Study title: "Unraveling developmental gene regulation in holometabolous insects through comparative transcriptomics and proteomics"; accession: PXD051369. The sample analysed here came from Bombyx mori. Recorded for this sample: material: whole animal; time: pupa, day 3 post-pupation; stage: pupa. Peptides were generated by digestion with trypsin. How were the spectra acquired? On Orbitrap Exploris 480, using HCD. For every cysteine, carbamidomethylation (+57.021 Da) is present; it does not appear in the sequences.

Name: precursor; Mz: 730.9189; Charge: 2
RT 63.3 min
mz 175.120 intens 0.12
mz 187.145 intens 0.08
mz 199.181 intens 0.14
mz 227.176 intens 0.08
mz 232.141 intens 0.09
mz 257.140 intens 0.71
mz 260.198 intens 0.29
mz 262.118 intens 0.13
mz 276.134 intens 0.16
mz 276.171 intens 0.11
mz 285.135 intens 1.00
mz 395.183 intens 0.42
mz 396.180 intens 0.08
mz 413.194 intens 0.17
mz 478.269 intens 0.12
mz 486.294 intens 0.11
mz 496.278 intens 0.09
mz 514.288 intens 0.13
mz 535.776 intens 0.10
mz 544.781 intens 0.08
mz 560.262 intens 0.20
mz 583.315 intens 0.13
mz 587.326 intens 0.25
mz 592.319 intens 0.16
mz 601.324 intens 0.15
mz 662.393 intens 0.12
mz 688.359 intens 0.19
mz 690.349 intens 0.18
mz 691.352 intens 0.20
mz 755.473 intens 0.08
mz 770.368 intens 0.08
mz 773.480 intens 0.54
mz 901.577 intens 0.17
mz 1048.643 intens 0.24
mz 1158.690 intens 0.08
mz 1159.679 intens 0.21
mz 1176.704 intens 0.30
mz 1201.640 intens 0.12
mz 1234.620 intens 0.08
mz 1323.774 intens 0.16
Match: HFQFKPTTTLIK
Confidence: confident, 99%
PTMs: none
Formula: C70H109N17O17
Intensity explained: 78%
Bond coverage: 7 of 11
From protein: Cytosolic fatty-acid binding proteins domain-containing protein (101743891, A0A8R2APJ8)
Species: Bombyx mori
Measured neutral mass: 1459.823 Da
Explained peaks: [(285.135, "b2+"), (257.140, "a2+"), (773.480, "y7+"), (395.183, "b3-H2O+"), (1176.704, "y10+"), (260.198, "y2+"), (1048.643, "y9+"), (1159.679, "y10-NH3+"), (560.262, "b4+"), (688.359, "b5+"), (901.577, "y8+"), (413.194, "b3+"), (276.134, "int. FQ"), (1323.774, "y11+"), (592.319, "b10-H2O++"), (601.324, "b10++"), (199.181, "int. LI-CO"), (514.288, "int. PTTTL"), (1201.640, "b10+"), (662.393, "y11++"), (276.171, "int. FK"), (535.776, "b9-H2O++"), (227.176, "int. LI"), (1158.690, "y10-H2O+"), (544.781, "b9++"), (755.473, "y7-H2O+")]